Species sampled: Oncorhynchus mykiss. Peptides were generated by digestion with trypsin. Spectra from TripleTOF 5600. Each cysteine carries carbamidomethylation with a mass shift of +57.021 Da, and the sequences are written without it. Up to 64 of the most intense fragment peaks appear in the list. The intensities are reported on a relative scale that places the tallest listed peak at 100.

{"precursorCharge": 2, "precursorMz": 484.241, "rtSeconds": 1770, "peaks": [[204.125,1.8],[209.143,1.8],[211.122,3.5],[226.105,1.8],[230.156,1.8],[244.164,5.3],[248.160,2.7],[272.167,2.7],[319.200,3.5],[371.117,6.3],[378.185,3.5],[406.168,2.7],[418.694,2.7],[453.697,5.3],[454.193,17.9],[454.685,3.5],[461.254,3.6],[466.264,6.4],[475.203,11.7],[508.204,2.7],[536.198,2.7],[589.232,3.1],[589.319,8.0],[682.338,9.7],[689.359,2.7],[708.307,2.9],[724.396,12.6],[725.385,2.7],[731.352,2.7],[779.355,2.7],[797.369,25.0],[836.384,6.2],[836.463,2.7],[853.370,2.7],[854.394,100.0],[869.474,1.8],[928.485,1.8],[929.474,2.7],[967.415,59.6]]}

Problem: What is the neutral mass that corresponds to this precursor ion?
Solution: Neutral mass = 2 × (m/z − 1.00728) = 966.467 Da.

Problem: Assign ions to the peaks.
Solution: y_2 = 248.160, y_3 = 319.200, y_4 = 466.264, y_6 = 682.338, y_7 = 797.369, y_8 = 854.394, y_7-H2O = 779.355, y_8-H2O = 836.384, y_8-H2O^2+ = 418.694

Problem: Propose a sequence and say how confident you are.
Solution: IGDSEFATK, confident, 99%

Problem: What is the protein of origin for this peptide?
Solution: Apolipoprotein C Ib (APOC-Ib, A0A060YLA8), residues 56 to 64.